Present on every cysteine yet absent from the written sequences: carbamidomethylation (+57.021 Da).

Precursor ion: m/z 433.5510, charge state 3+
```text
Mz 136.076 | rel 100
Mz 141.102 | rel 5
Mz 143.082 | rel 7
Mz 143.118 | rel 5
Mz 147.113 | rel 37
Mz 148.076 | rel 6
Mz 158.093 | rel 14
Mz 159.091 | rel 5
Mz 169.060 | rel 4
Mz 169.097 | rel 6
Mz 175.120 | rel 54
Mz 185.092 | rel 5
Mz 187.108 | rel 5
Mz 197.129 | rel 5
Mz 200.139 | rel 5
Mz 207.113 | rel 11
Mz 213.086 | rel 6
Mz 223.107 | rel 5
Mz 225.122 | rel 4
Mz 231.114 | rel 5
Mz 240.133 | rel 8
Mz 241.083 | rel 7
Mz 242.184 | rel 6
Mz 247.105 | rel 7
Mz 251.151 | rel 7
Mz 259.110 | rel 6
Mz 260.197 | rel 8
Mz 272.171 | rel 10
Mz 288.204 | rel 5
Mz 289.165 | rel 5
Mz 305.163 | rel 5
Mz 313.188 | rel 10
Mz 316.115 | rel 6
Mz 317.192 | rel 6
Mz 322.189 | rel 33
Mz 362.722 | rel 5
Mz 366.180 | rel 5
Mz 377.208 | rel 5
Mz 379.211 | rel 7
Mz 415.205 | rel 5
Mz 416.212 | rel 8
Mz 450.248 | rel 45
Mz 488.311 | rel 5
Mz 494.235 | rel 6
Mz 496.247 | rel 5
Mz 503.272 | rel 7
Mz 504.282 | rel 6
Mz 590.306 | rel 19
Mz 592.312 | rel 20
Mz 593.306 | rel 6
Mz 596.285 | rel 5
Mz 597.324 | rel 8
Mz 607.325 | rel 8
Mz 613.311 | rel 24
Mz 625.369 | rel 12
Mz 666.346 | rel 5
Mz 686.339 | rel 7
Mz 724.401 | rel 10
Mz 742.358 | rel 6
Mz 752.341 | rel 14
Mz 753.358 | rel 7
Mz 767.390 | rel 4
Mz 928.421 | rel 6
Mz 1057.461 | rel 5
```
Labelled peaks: 175.120 -> y1 +R, 322.189 -> y2 +F, 450.248 -> y3 +Q, 613.311 -> y4 +Y, 742.358 -> y5 +E, 928.421 -> y7 +GE, 1057.461 -> y8 +E, 242.184 -> b2 +LK, 686.339 -> b6, 158.093 -> y1-NH3, 305.163 -> y2-NH3, 596.285 -> y4-NH3, 316.115 -> internal-EGE, 136.076 -> imm. Y
Hits: {"LKEGEEYQFR": "very strong"}
Chemical formula: C58H87N15O19 | Calculated mass: 1297.6303 Da | Bond coverage: 7 of 9 | Order taken from the database: L1-K2, G4-E5
Likely interfering peptide: AAVHDLLK [z=2] - 143.082 -> b2, 147.113 -> y1, 260.197 -> y2, 379.211 -> b4, 488.311 -> y4, 494.235 -> b5, 607.325 -> b6, 625.369 -> y5

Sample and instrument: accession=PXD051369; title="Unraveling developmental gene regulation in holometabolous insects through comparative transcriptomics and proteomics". The sample is from Bombyx mori. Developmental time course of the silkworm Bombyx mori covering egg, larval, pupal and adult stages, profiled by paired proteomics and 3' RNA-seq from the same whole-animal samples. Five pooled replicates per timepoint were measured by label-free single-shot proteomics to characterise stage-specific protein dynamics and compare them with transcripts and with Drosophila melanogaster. Sample conditions: material: whole animal; time: pupa, day 3 post-pupation; stage: pupa. Digestion protease: trypsin. Note that the data were acquired on Orbitrap Exploris 480 with HCD fragmentation.